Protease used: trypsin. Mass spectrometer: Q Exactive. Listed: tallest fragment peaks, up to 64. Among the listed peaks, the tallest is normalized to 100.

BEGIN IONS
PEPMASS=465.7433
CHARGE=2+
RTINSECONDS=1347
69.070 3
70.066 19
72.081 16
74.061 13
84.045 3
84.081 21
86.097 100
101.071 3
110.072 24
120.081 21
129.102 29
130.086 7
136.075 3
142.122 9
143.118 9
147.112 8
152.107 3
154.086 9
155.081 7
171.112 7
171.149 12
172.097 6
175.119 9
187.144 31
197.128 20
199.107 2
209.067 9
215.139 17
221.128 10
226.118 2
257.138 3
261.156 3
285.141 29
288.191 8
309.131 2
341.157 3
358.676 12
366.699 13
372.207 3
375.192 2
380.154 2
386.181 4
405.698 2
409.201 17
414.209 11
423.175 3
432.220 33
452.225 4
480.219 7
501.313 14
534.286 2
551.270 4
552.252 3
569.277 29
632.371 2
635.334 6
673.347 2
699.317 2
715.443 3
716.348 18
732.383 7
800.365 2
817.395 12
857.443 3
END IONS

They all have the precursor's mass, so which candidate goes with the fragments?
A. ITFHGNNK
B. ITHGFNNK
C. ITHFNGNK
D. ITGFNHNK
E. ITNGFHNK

ITFHGNNK (A).

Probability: 0.99
Identified fragments:
- 147.11: y1
- 261.16: y2
- 432.22: y4
- 569.28: y5
- 285.14: y5²⁺
- 716.35: y6
- 358.68: y6²⁺
- 817.40: y7
- 409.20: y7²⁺
- 215.14: b2
- 129.10: y1-H2O
- 130.09: y1-NH3
- 414.21: y4-H2O
- 552.25: y5-NH3
- 699.32: y6-NH3
- 800.37: y7-NH3
- 197.13: b2-H2O
- 187.14: a2
- 309.13: int HGN
- 386.18: int TFH
- 423.18: int HGNN
- 74.06: T immonium
- 84.08: K-NH3 immonium
- 86.10: L/I immonium
- 110.07: H immonium
- 120.08: F immonium